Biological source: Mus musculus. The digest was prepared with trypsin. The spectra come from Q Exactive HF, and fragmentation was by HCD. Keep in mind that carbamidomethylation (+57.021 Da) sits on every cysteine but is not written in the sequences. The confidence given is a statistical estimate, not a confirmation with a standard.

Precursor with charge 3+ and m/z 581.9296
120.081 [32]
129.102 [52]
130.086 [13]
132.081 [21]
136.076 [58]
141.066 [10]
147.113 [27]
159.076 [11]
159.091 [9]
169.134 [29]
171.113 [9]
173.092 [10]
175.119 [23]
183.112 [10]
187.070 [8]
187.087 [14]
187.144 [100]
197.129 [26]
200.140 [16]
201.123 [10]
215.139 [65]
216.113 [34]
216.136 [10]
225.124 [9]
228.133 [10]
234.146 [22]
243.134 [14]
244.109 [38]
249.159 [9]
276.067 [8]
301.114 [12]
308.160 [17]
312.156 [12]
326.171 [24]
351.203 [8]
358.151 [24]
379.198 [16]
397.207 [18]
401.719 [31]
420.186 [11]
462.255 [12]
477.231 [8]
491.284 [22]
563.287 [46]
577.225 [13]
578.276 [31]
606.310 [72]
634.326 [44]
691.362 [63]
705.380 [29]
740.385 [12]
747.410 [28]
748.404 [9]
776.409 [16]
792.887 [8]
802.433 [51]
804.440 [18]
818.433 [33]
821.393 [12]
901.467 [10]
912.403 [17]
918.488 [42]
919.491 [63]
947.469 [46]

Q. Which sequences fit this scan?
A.
1) ADNFEYSDPVDGSISK (99%)

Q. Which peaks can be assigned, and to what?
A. 606.310 -> y6, 136.076 -> Y immonium, 129.102 -> y1-H2O, 802.433 -> y8, 120.081 -> F immonium, 401.719 -> y8++, 705.380 -> y7, 147.113 -> y1, 491.284 -> y5, 234.146 -> y2, 577.225 -> b5, 130.086 -> y1-NH3, 301.114 -> b3, 312.156 -> internal DPV, 159.076 -> a2, 216.136 -> y2-H2O, 187.070 -> b2
Apparently also in the isolation window: GWNILTNSEK [z=2] - 244.109 -> b2, 358.151 -> b3, 477.231 -> y4, 578.276 -> y5, 691.362 -> y6, 918.488 -> y8